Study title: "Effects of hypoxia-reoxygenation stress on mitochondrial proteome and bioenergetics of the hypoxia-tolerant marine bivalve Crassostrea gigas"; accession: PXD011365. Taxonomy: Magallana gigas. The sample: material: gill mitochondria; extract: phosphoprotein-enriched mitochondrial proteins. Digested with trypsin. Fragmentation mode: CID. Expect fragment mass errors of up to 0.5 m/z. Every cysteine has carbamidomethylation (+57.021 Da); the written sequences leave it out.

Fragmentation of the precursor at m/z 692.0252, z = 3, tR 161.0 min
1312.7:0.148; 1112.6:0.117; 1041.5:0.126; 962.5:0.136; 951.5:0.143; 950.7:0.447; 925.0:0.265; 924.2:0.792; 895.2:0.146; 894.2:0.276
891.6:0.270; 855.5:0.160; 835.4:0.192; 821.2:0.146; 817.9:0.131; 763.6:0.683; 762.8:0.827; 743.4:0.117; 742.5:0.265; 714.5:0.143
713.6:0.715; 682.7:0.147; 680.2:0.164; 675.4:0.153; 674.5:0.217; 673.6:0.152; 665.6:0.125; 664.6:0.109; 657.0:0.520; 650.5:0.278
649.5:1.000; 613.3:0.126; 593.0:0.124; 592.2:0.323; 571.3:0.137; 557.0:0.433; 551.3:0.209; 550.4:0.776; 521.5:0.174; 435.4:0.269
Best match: NIWQAEIDAAAELVDFLR [0.99]
Modifications: none
Theoretical neutral mass: 2073.0531 Da
Mass error: +0.3 ppm
Intensity explained: 73%
Cleavages seen: 13 of 17
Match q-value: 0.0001
Observed mass: 2073.054 Da
Ions assigned: y3 = 435.4, b9++ = 521.5, y4 = 550.4, y4 iso1 = 551.3, b10++ = 557.0, b11++ = 592.2, b5 = 613.3, y5 = 649.5, y5 iso1 = 650.5, b12++ = 657.0, b13++ = 713.6, b6 = 742.5, b6 iso1 = 743.4, b14++ or y6 = 762.8, b7 = 855.5, y7 = 891.6, b16++ = 894.2, y16++ = 924.2, b17++ = 950.7, y8 = 962.5, b9 = 1041.5, b10 = 1112.6, b12 = 1312.7